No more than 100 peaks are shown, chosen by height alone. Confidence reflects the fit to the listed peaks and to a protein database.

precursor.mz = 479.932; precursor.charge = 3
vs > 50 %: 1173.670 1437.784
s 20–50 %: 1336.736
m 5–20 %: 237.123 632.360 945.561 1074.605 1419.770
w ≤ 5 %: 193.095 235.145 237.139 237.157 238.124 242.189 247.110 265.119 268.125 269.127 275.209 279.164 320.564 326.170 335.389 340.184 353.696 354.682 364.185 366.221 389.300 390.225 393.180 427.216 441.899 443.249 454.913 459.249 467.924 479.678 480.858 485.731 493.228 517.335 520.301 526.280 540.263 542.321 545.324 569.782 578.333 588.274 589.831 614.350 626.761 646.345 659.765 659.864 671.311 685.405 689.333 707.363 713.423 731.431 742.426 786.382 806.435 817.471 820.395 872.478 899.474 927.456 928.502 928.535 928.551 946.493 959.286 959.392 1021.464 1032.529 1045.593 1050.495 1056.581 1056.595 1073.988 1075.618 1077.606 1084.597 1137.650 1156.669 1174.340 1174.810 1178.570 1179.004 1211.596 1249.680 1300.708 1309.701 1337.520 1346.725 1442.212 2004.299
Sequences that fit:
1) TYVEK[hydroxyisobutyryl]VDELKK, 0.90
PTMs: hydroxyisobutyrylation on K5; Matched intensity: 90%; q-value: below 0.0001; Source protein: Acyl-CoA-binding protein (Dbi, P31786); Protein positions: 73-83; Organism: Mus musculus; Observed mass: 1436.774 Da; Stretches of unproven order: none
Interpreted peaks: 237.123 -> a2 | 238.124 -> a2 M+1 | 247.110 -> b2-H2O | 265.119 -> b2 | 275.209 -> y2 | 364.185 -> b3 | 366.221 -> y6^2 | 443.249 -> VEK[hydroxyisobutyryl] internal | 493.228 -> b4 | 517.335 -> y4 | 542.321 -> VEK[hydroxyisobutyryl]V internal | 578.333 -> y9-H2O^2 | 614.350 -> y5-H2O | 632.360 -> y5 | 646.345 -> b10^2 | 659.864 -> y10-H2O^2 | 707.363 -> b5 | 713.423 -> y6-H2O | 731.431 -> y6 | 806.435 -> b6 | 928.535 -> y7-NH3 | 945.561 -> y7 | 1050.495 -> b8 | 1056.595 -> y8-H2O | 1074.605 -> y8 | 1075.618 -> y8 M+1 | 1173.670 -> y9 | 1336.736 -> y10 | 1437.784 -> precursor

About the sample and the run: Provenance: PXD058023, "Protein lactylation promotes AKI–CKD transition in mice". Source organism: Mus musculus. Sample conditions: material: kidney. Enzymatic digestion was performed using trypsin. Which instrument? timsTOF Pro. Multiply charged fragments may be listed at their singly charged m/z, since the data were charge-deconvoluted.